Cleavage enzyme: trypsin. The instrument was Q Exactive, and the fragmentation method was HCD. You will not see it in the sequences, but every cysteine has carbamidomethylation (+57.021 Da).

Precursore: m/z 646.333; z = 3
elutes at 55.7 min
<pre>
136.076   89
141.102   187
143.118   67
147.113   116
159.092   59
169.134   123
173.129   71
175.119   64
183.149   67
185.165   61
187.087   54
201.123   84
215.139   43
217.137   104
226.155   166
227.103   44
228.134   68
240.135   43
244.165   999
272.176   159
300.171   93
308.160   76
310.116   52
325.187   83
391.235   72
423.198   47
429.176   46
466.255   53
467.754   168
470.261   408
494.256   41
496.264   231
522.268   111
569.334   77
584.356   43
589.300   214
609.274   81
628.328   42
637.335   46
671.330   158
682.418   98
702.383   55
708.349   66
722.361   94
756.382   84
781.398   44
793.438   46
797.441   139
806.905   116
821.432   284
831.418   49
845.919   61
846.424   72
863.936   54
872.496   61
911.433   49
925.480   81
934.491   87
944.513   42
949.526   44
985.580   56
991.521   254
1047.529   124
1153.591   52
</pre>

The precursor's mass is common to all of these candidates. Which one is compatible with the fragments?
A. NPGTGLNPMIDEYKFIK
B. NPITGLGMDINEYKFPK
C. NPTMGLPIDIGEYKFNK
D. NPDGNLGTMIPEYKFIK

B.

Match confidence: 0.99
Marked peaks: y1 at 147.113, y2 at 244.165, y3 at 391.235, y7 at 925.480, y9 at 1153.591, y11++ at 671.330, y13++ at 756.382, y14++ at 806.905, b3 at 325.187, y2-H2O at 226.155, b3-NH3 at 308.160, internal-GLG at 228.134, imm. Y at 136.076